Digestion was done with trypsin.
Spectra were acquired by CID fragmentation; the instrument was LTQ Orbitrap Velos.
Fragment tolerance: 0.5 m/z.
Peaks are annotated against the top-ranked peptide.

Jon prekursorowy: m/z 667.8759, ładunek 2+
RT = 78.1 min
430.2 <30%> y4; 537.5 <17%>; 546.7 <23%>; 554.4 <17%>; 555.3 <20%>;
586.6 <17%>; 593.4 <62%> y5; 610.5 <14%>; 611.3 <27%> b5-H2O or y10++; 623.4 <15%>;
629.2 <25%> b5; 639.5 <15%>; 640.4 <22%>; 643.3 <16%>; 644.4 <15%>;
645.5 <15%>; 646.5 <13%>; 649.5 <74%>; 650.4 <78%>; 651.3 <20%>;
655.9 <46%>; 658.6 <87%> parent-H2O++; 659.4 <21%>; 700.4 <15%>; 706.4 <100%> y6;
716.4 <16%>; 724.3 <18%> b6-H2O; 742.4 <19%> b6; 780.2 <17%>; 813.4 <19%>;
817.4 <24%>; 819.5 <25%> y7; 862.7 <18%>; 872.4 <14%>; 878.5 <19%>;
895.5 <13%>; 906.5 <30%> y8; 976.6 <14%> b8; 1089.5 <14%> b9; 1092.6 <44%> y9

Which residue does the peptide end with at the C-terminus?
Arginine [R].

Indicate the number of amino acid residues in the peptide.
The peptide has 11 residues.

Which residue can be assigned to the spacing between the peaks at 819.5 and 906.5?
The residue mass of serine (S) is 87.0, which matches the gap of 87.0.

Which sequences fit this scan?
LEWSILYALAR
Estimated confidence: 0.99

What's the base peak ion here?
For m/z 706.4, the assignment is y6: the last 6 residues (LYALAR), charge 1+.

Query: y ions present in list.
y4, y5, y6, y7, y8 and y9.